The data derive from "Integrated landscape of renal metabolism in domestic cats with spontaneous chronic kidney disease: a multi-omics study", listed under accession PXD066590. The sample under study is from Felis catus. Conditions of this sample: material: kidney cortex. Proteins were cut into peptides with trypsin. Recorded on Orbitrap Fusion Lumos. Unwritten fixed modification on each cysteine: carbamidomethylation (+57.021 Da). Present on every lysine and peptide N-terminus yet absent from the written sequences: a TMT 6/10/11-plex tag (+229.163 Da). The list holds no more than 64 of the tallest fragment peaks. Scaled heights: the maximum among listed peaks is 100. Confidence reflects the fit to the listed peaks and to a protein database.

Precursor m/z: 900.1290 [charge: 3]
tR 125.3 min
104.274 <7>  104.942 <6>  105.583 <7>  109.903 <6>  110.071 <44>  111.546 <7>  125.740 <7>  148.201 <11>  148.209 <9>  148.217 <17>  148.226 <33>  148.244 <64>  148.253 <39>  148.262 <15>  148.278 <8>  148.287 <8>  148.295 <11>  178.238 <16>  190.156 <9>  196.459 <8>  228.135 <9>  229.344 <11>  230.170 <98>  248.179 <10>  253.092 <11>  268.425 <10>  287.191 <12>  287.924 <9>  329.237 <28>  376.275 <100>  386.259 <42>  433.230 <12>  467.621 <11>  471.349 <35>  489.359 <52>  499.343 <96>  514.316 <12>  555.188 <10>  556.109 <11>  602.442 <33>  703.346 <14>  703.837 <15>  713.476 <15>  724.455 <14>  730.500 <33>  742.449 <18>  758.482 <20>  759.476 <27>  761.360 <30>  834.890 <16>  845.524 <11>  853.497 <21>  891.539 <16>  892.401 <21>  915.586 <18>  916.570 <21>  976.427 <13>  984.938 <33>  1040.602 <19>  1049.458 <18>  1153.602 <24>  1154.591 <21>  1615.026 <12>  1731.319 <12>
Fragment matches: 110.071 imm H | 230.170 tag ion | 253.092 internal DH | 329.237 b1 | 376.275 y1 | 386.259 b2 | 471.349 a3 | 489.359 y2 | 499.343 b3 | 602.442 y3 | 703.837 b11(2+) | 713.476 y4-NH3 | 724.455 b5 | 730.500 y4 | 761.360 b12(2+) | 834.890 b13(2+) | 853.497 b6 | 892.401 b14(2+) | 915.586 y6 | 976.427 b16-NH3(2+) | 984.938 b16(2+) | 1154.591 b9
Putative peptide: VGIPQEN[Deamidated]ADHDDFDANQLLK 0.70; else VGIPQENADHDDFDAN[Deamidated]QLLK 0.15
These differ only in where the modification sits.
From protein: PID domain-containing protein (DAB2, A0ABI8A4X8); Residues: 690-709; Protein's organism: Felis catus; Precursor neutral mass: 2697.365 Da